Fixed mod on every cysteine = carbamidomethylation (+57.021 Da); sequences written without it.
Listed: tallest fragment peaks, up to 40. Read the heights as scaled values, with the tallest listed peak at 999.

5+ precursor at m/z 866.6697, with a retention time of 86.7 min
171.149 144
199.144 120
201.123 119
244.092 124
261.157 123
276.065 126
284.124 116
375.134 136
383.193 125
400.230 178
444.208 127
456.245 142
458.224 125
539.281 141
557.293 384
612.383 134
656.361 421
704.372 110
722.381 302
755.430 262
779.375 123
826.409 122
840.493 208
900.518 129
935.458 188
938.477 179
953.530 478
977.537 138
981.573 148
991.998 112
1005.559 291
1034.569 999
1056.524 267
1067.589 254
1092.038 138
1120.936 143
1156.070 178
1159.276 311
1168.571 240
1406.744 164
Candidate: VTDGALVVVDCVSGVCVQTETVLRQAIAERIKPILFMNK
Confidence in the match: fairly confident, 90%
Other possibilities: n/a
Monoisotopic mass: 4328.3059 Da | Precursor error: +1.4 ppm | Explained intensity: 58% | Backbone bonds with an ion: 12 of 38 | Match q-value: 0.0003
Marked peaks: 171.15 -> internal VV-CO, 199.14 -> internal VV, 201.12 -> b2, 244.09 -> internal DGA, 261.16 -> y2, 276.07 -> internal DC, 375.13 -> internal VDC, 444.21 -> b5, 458.22 -> internal VQTE, 539.28 -> b6-H2O, 557.29 -> b6, 656.36 -> b7, 755.43 -> b8, 953.53 -> y24^3+, 1005.56 -> y26^3+, 1034.57 -> y27^3+, 1067.59 -> y28^3+, 1120.94 -> y29^3+, 1159.28 -> y30^3+

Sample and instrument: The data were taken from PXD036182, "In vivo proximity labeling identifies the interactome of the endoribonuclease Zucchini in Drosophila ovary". organism=Drosophila melanogaster. Sample conditions: material: ovary; extract: streptavidin-enriched biotinylated peptides. Digest: trypsin. How were the spectra acquired? On Orbitrap Eclipse, using HCD.